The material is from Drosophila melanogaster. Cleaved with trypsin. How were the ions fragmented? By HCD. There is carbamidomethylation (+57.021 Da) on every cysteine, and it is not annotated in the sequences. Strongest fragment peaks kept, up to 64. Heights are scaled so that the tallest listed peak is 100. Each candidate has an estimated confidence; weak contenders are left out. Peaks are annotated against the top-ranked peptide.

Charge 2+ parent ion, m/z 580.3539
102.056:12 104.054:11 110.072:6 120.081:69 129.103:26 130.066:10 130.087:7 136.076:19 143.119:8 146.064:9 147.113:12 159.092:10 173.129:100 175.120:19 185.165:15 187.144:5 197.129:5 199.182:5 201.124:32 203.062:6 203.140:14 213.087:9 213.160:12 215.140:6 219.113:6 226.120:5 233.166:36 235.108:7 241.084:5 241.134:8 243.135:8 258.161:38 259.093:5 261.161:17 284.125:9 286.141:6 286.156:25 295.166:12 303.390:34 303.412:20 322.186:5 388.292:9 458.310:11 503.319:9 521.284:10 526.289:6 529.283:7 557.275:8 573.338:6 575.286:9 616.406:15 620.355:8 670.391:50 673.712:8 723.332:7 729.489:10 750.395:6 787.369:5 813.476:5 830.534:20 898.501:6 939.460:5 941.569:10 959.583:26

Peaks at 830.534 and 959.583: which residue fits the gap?
The difference is 129.049, which corresponds to glutamate (E), residue mass 129.043.

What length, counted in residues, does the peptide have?
The peptide is 10 residues long.

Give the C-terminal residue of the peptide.
Lysine [K].

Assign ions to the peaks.
y1	147.113
y3	388.292
y4	503.319
y5	616.406
y6	729.489
y7	830.534
y8	959.583
b2	201.124
y1-18	129.103
y1-17	130.087
y8-18	941.569
b5-18	526.289
a2	173.129
Imm-E	102.056

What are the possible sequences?
SIETLIDKLK
Reliability: 99%

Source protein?
EG:132E8.3 protein (Dmel\CG3719, O76877), residues 144 to 153.

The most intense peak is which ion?
m/z 173.129 represents a2, namely the first 2 residues (SI), charge 1+, minus CO.